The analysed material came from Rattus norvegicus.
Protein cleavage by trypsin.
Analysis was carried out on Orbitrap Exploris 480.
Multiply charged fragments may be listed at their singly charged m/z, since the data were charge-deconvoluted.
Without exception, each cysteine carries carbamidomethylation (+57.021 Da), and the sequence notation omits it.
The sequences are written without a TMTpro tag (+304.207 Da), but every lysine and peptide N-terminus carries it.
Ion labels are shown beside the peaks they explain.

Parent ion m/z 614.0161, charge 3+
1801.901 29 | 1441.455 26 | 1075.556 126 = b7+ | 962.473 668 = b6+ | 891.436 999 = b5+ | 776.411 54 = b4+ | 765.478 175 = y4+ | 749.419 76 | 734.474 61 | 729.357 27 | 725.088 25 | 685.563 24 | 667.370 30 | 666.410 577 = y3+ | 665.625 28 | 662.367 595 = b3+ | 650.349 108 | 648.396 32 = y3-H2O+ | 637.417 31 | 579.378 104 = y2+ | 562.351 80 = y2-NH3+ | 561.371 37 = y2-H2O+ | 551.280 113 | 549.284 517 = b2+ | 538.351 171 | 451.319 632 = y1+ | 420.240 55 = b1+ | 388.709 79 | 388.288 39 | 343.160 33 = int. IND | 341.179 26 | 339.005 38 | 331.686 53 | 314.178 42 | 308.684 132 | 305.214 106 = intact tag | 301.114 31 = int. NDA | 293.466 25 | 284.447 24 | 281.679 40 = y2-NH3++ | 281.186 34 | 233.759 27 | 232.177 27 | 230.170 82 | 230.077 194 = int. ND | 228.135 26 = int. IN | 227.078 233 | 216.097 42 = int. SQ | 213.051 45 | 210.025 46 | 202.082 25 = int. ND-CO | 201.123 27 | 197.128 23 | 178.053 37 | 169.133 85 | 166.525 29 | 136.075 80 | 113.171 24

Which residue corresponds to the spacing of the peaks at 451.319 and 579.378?
The match is glutamine (Q): gap 128.059, residue mass 128.059.

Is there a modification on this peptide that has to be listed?
Negative.

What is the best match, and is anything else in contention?
1. DEINDALVSQK (0.99)